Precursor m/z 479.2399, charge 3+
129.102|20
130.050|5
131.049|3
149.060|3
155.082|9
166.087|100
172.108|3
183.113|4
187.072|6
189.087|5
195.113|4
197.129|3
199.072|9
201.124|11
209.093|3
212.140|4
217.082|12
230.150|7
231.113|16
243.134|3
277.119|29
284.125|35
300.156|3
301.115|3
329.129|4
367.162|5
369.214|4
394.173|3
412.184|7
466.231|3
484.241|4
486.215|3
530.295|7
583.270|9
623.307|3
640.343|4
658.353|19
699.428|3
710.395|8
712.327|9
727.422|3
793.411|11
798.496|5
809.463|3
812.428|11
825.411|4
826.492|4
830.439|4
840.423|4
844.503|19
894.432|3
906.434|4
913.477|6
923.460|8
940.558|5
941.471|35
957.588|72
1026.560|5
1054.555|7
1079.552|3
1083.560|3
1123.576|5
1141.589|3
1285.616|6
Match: TKKGDQPGELSEF (firm, 99%)
Elemental formula: C62H98N16O23
Error: -0.8 ppm
Matched intensity: 48%
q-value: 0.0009
From protein: Complex I-B14.7 (nduf-11, Q17512)
Organism: Caenorhabditis elegans
Observed mass: 1434.698 Da
Residues the ladder does not order: T1-K2, K3-D5, P7-G8
Assigned peaks:
- y1, 166.087
- b2, 230.150
- b5, 530.295
- b6, 658.353
- b8, 812.428
- b9, 941.471
- b10, 1054.555
- b11, 1141.589
- y2-H2O, 277.119
- b2-H2O, 212.140
- b6-H2O, 640.343
- b9-H2O, 923.460
- b11-H2O, 1123.576
- a9, 913.477
- a10, 1026.560
- internal PGE, 284.125
- internal GEL, 300.156
- internal GDQ, 301.115
- internal QPGE, 412.184
- internal PGELS, 484.241

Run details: Sample origin: Caenorhabditis elegans. The sample: strain: syp-4::ha(ie29); gfp::cosa-1(meIs8); genotype: HA-tagged SYP-4, GFP-tagged COSA-1; material: meiotic nuclei from germline; time: young adult (48 hours after L1); medium: peptone-enriched nematode growth medium with E. coli OP50; treatment: bait: anti-HA antibody (SYP-4::HA); extract: anti-HA immunoprecipitation, in-gel digestion. Proteolytic enzyme: chymotrypsin.